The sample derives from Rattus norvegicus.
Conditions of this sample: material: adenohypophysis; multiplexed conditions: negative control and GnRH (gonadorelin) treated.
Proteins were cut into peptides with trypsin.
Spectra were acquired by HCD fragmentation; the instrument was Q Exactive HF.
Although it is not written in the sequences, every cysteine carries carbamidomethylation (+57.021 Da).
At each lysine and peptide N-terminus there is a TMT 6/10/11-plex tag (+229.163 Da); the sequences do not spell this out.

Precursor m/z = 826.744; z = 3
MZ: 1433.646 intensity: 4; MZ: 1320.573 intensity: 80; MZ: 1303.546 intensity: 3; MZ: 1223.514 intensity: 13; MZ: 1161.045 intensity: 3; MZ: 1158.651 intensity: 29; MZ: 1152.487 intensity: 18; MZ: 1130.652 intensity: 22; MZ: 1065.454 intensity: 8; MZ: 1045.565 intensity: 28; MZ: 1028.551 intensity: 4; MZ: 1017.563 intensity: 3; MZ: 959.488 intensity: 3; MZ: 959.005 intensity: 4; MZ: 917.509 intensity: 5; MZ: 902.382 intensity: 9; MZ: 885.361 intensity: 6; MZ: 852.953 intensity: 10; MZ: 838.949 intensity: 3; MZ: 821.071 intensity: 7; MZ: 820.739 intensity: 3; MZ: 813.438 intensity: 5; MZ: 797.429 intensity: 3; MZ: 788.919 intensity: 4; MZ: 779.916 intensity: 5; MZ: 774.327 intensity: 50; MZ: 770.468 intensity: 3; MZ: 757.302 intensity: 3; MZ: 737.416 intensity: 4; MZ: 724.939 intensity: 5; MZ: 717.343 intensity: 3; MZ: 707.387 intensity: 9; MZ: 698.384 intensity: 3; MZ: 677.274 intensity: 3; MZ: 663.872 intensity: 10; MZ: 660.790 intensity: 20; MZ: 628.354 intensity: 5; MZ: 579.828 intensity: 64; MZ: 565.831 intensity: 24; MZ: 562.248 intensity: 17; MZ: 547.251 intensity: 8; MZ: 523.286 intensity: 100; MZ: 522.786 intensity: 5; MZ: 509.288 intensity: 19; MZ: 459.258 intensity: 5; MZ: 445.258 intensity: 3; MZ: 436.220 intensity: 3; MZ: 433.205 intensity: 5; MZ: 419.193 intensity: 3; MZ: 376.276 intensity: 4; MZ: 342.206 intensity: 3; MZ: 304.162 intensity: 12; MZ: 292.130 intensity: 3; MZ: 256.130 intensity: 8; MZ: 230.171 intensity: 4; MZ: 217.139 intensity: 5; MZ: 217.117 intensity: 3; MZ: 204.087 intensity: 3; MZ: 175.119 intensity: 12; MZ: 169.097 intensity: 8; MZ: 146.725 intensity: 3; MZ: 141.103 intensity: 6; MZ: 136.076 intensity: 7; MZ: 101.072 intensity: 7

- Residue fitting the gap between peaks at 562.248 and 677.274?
  Observed difference: 115.026. Matching residue: aspartate (D). Residue mass: 115.027.

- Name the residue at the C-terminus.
  R, arginine.

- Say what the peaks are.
  101.072 is imm(Q), 136.076 is imm(Y), 141.103 is int. PA-CO, 169.097 is int. PA, 175.119 is y1, 230.171 is cleaved tag, 256.130 is int. PAS, 292.130 is int. YQ, 304.162 is y2, 342.206 is b4(2+), 419.193 is int. PASY, 433.205 is y3, 459.258 is b6(2+), 523.286 is b7(2+), 547.251 is int. PASYQ, 562.248 is y4, 579.828 is b8(2+), 628.354 is b9(2+), 660.790 is y11(2+), 663.872 is b10(2+), 677.274 is y5, 698.384 is b11-H2O(2+), 707.387 is b11(2+), 737.416 is b5-NH3, 757.302 is y6-NH3, 774.327 is y6, 779.916 is b12-H2O(2+), 788.919 is b12(2+), 820.739 is p-H2O(3+), 821.071 is p-NH3(3+), 852.953 is b13(2+), 885.361 is y7-NH3, 902.382 is y7, 917.509 is b6, 1017.563 is a7, 1045.565 is b7, 1065.454 is y8, 1130.652 is a8, 1152.487 is y9, 1158.651 is b8, 1223.514 is y10, 1303.546 is y11-NH3, 1320.573 is y11, 1433.646 is y12

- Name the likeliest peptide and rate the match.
  ARPEAYQIPASYQPDEEER
Estimated probability: 99%

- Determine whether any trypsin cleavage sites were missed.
  No missed sites.